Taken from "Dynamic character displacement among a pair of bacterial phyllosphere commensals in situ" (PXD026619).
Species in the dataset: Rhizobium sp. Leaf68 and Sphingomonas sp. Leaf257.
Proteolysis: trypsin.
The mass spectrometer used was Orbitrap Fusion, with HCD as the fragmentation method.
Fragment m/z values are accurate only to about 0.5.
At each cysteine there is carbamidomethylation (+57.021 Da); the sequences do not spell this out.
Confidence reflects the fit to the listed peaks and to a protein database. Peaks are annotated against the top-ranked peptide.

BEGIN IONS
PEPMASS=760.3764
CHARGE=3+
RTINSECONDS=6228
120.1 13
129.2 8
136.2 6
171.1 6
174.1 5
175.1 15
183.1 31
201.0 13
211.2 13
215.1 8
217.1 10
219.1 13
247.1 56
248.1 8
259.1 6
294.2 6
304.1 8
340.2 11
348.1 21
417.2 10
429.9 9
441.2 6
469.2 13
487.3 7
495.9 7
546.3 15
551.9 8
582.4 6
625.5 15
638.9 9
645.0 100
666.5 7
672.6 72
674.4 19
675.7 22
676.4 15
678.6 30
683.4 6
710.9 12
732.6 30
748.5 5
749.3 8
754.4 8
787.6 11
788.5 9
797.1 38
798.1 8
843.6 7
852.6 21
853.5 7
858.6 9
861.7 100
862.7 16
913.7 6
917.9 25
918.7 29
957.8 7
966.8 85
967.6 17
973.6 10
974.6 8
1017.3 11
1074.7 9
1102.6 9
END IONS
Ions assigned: {"120.1": "immonium F", "175.1": "y1", "219.1": "a2", "247.1": "b2", "304.1": "y2", "348.1": "b3", "417.2": "y3", "429.9": "y7(2+)", "487.3": "y8(2+)", "546.3": "y4", "551.9": "y9(2+)", "625.5": "y10(2+)", "645.0": "y16(3+) or b11-H2O(2+)", "674.4": "y5", "675.7": "y11(2+)", "678.6": "y17(3+)", "732.6": "y12(2+)", "754.4": "prec-H2O(3+)", "797.1": "y13(2+)", "852.6": "y14-H2O(2+)", "858.6": "y7", "861.7": "y14(2+)", "917.9": "y15(2+)", "966.8": "y16(2+)", "973.6": "y8", "974.6": "y8 M+1", "1017.3": "y17(2+)", "1074.7": "y18(2+)", "1102.6": "y9"}
What it could be:
  MDTPIEELTFEDALKELER (prob. 0.99)
Source protein: Exodeoxyribonuclease 7 small subunit (xseB, A0A147J4Z8)
Position in protein: 1-19